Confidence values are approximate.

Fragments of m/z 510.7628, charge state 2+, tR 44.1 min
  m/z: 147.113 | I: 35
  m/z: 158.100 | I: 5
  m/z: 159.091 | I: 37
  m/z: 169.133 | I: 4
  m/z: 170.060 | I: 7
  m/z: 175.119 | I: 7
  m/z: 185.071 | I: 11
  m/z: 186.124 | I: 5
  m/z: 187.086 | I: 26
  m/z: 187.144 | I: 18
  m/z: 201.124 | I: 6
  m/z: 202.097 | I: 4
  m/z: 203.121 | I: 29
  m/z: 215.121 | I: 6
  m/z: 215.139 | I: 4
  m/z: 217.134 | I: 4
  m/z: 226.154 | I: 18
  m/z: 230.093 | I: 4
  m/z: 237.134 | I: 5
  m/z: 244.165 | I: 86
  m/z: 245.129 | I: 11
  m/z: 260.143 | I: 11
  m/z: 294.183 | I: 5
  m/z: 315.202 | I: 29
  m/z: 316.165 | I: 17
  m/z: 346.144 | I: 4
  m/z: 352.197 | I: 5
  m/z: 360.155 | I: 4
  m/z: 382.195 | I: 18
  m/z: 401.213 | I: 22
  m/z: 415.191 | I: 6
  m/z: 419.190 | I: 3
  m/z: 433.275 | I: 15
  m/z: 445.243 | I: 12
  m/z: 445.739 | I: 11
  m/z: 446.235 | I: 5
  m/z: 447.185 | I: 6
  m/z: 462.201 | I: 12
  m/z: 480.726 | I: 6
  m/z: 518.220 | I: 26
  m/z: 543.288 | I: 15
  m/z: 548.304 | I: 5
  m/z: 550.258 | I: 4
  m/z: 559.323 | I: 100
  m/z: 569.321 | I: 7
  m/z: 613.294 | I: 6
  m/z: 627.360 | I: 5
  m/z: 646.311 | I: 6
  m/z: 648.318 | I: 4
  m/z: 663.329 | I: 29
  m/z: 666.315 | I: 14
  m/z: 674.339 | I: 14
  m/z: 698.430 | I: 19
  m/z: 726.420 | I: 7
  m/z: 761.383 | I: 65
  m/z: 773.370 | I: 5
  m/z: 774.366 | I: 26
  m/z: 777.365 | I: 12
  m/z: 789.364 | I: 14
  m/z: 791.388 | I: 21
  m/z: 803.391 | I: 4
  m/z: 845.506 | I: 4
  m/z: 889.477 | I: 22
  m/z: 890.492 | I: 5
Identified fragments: {"147.113": "y1", "244.165": "y2", "315.202": "y3", "559.323": "y5", "761.383": "y7", "889.477": "y8", "445.243": "y8(2+)", "260.143": "b2", "462.201": "b4", "777.365": "b7", "226.154": "y2-H2O", "217.134": "PF-CO internal", "245.129": "PF internal", "316.165": "PFA internal", "360.155": "DPF internal", "447.185": "SDPF internal"}
Rank 1: MKSDPFAPK (confidence 0.99)
Mods: none
Formula: C46H73N11O13S
Precursor mass error: +0.0 ppm
Bond coverage: 6 of 8
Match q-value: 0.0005
Precursor neutral mass: 1019.511 Da
Order not shown by the fragments: S3-D4, P5-F6

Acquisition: The sample was obtained from Rattus norvegicus. Cleavage enzyme: trypsin. Instrument = Q Exactive; fragmentation = HCD.